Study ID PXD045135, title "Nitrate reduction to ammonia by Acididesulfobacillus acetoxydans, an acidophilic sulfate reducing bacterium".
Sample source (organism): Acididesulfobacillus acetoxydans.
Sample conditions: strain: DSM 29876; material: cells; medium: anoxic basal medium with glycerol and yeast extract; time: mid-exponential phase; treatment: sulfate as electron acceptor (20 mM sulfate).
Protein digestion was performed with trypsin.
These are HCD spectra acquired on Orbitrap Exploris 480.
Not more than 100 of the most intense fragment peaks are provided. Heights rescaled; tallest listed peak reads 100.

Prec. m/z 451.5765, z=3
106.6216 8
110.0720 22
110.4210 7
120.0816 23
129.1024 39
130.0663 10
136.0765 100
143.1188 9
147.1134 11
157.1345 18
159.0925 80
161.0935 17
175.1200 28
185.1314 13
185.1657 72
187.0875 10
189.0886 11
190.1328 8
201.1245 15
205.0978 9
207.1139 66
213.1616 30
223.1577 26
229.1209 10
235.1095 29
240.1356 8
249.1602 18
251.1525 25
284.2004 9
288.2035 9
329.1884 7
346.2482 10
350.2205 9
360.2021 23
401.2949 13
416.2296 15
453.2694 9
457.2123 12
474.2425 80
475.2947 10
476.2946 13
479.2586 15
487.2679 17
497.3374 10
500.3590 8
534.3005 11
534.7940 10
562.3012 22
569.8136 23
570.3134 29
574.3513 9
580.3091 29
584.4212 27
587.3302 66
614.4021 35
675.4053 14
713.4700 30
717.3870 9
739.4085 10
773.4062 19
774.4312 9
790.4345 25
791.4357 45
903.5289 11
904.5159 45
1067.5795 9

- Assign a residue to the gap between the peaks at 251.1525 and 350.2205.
  Observed difference: 99.0680. Matching residue: valine (V). Residue mass: 99.0684.

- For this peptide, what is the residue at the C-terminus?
  Arginine, R.

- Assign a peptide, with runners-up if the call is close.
  HIVETWLNNAR (confidence 99%)

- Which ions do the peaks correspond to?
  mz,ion
110.0720,imm(H)
159.0925,imm(W)
175.1200,y1
223.1577,a2
240.1356,b4 2+
251.1525,b2
350.2205,b3
360.2021,y3
457.2123,y4-NH3
474.2425,y4
479.2586,b4
562.3012,b5-H2O
570.3134,y5-NH3
580.3091,b5
587.3302,y5
773.4062,y6
Likely also present: VLAYLDTVEKAK (3+, m/z 450.60): y1 147.1134, b2 213.1616, b3 284.2004, y3 346.2482, y6 675.4053, y7 790.4345